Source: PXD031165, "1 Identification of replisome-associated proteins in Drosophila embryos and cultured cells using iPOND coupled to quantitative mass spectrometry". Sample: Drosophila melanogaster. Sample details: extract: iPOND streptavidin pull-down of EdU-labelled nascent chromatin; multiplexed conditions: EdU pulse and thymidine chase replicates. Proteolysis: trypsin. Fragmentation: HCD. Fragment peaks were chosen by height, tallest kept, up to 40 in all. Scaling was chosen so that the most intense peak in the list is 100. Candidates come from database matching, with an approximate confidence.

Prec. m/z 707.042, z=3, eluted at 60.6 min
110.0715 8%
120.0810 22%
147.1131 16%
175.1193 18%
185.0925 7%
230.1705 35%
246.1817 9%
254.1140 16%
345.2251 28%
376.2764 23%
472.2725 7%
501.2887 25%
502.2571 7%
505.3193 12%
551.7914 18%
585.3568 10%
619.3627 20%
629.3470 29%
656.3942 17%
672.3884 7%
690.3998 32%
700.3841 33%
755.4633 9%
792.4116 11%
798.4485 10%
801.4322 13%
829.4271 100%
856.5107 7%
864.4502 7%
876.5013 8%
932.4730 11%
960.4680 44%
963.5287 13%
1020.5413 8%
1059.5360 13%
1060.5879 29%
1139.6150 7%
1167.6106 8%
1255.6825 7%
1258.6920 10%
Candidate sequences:
  (tmt)-GVDQAEMVPSSVANEK(tmt), 99%
Modifications: a TMT 6/10/11-plex tag on the N-terminus and a TMT 6/10/11-plex tag on K16
Elemental formula: C84[13C]8H153N21[15N]2O31S
Calculated monoisotopic mass: 2118.1033 Da
Explained intensity: 63%
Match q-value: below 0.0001
Protein match: Heterochromatin protein 1 (Su(var)205, P05205)
Location: 170-185
Stretches of unproven order: G1-D3, S11-V12
Interpreted peaks: y1 at 376.2764, y2 at 505.3193, y3 at 619.3627, y4 at 690.3998, y6 at 876.5013, y7 at 963.5287, y8 at 1060.5879, b3 at 501.2887, b4 at 629.3470, b5 at 700.3841, b6 at 829.4271, b7 at 960.4680, b8 at 1059.5360, y4-H2O at 672.3884, a6 at 801.4322, a7 at 932.4730, internal PS at 185.0925, intact tag at 230.1705